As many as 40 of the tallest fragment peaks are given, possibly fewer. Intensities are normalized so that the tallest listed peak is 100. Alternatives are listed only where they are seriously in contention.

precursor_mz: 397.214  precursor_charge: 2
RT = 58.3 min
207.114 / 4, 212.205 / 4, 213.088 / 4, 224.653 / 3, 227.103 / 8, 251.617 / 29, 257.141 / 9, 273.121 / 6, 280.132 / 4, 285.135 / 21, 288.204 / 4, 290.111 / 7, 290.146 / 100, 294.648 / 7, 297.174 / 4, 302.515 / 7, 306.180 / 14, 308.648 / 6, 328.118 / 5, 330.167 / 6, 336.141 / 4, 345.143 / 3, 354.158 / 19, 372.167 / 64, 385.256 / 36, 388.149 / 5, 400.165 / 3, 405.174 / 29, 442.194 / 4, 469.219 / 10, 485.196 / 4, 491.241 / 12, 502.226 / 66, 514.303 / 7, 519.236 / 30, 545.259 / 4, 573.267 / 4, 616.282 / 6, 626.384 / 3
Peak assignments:
- b3, 280.132
- y2, 288.204
- y5-H2O(2+), 297.174
- y5(2+), 306.180
- y3, 385.256
- y4, 514.303
Best match: (pyro)-QAPEPLR, 0.90
Chemical formula: C35H56N10O11
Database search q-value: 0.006
Protein match: Nestin (NES, P48681)
Neutral mass: 792.413 Da
Residues the ladder does not order: Q1-A2, L6-R7
Further peaks fit a co-eluting peptide: SFHFPAPDDR/3 at m/z 396.85, with y2 290.146, b3 372.167, y3 405.174, y4 502.226, b4 519.236, y5 573.267

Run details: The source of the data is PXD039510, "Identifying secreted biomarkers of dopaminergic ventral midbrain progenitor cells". The sample was prepared from Homo sapiens. The sample was digested using trypsin. Fragmentation was carried out by HCD.